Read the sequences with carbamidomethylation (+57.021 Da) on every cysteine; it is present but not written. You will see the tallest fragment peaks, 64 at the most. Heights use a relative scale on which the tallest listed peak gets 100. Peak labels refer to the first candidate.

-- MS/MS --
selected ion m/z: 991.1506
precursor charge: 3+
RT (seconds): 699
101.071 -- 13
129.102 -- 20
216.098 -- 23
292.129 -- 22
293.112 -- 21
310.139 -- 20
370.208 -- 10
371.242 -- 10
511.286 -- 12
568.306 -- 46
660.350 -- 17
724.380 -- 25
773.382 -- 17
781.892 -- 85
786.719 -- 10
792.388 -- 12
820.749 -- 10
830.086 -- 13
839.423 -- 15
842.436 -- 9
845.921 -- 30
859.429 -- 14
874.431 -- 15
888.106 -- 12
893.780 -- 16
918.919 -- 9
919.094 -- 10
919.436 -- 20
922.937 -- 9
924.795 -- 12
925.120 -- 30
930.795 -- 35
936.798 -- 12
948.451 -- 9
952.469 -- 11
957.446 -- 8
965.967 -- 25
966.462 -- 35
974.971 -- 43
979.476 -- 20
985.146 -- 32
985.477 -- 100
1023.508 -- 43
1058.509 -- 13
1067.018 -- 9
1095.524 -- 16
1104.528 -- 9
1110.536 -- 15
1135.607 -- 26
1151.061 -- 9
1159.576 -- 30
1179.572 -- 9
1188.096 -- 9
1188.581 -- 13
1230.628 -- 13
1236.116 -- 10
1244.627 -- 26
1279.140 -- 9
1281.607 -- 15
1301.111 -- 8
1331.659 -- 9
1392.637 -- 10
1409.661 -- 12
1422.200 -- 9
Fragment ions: y2 +QY (310.139) | y8 (839.423) | y10 +PS (1023.508) | y11 +S (1110.536) | y13 +GN (1281.607) | y14 +Q (1409.661) | y18^2+ (918.919) | y25^2+ (1301.111) | y28^3+ +GGK (948.451) | b4 (371.242) | b10^2+ (511.286) | b11 +N (1135.607) | b11^2+ (568.306) | b13^2+ +PS (660.350) | b14^2+ +Q (724.380) | b15^2+ +D (781.892) | b16^2+ +Q (845.921) | b17^2+ +G (874.431) | b19^2+ +NS (974.971) | b21^2+ +PS (1067.018) | b22^2+ +G (1095.524) | b23^2+ +K (1159.576) | b24^2+ +G (1188.096) | b25^2+ +I (1244.627) | b27^2+ +SS (1331.659) | y2-H2O (292.129) | y2-NH3 (293.112) | y14-NH3 (1392.637) | b15-NH3^2+ (773.382) | b18-NH3^2+ (922.937) | b19-H2O^2+ (965.967) | b19-NH3^2+ (966.462) | b21-NH3^2+ (1058.509) | b23-NH3^2+ (1151.061) | b24-NH3^2+ (1179.572) | b25-NH3^2+ (1236.116) | b26-H2O^2+ (1279.140) | precursor-H2O^3+ (985.146) | precursor-NH3^3+ (985.477) | int. SQ (216.098) | int. PSGK (370.208) | immonium Q (101.071)
Potential peptides: {"KGGKAHRGTQNPSQDQGNSPSGKGISSQY": "99%"}
Molecular formula: C121H195N43O45
Mass error: +0.3 ppm
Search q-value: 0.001
Organism: Homo sapiens
Residues the ladder does not order: G2-K4, A5-Q10, P12-S13, P20-S21, Q28-Y29

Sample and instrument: Derived from Homo sapiens. Digested with chymotrypsin. Spectra from Orbitrap Fusion Lumos.